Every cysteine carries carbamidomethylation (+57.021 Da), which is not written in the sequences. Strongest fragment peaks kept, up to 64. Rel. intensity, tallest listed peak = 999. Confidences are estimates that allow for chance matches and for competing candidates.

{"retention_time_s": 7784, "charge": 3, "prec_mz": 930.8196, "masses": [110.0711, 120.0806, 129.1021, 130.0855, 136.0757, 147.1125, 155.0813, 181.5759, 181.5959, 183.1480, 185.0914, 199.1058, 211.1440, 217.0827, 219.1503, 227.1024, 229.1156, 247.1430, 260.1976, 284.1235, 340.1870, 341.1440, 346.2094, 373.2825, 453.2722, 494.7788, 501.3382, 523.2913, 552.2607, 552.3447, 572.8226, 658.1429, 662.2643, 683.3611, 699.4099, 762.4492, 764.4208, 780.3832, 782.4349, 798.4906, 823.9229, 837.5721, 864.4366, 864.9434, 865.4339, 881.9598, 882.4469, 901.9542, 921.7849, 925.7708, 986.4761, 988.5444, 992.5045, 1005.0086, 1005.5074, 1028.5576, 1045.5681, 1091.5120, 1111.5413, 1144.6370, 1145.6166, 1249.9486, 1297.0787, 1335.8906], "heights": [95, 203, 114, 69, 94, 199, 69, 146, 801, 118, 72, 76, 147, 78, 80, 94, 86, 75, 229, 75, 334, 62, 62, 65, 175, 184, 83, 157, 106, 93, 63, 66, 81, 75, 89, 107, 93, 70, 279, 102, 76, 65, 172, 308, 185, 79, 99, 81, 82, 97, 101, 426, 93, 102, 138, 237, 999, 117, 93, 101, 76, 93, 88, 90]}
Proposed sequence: ETPLELVFVIDSSESVGPENFQIIK [0.90]
Mods: none; Elemental formula: C127H200N28O42; Bonds covered: 11 of 24; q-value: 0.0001; Protein: Collagen alpha-1(XXVIII) chain (COL28A1, Q2UY09); Position in protein: 794-818; Taxon: Homo sapiens; Precursor neutral mass: 2789.437 Da; Residues the ladder does not order: E1-L6, F8-V9, I10-S15, P18-E19, N20-F21
Peak annotations: 120.0806 (immonium F), 129.1021 (y1-H2O+), 130.0855 (y1-NH3+), 147.1125 (y1+), 155.0813 (int. GP), 183.1480 (int. PL-CO), 199.1058 (int. TP), 211.1440 (int. PL), 217.0827 (int. SE), 219.1503 (int. VF-CO), 227.1024 (int. PE), 247.1430 (int. VF), 260.1976 (y2+), 284.1235 (int. GPE), 340.1870 (int. PLE), 341.1440 (int. PEN), 373.2825 (y3+), 453.2722 (int. PLEL), 494.7788 (y8++), 501.3382 (y4+), 523.2913 (y9++), 552.2607 (b5-H2O+), 572.8226 (y10++), 683.3611 (b6+), 699.4099 (int. PLELVF), 762.4492 (y6+), 764.4208 (b7-H2O+), 782.4349 (b7+), 881.9598 (y16++), 988.5444 (y8+), 1005.0086 (y18++), 1005.5074 (y18++ M+1), 1028.5576 (b9+), 1045.5681 (y9+), 1144.6370 (y10+)

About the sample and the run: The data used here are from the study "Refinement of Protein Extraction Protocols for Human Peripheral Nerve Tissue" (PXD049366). Source species: Homo sapiens. Sample conditions: material: sural nerve tissue, fresh frozen; extract: RIPA buffer then 8 M urea, Bullet Blender; dose: 4700 µg tissue. Enzymatic digestion was performed using trypsin. Instrument: Orbitrap Eclipse; fragmentation: HCD.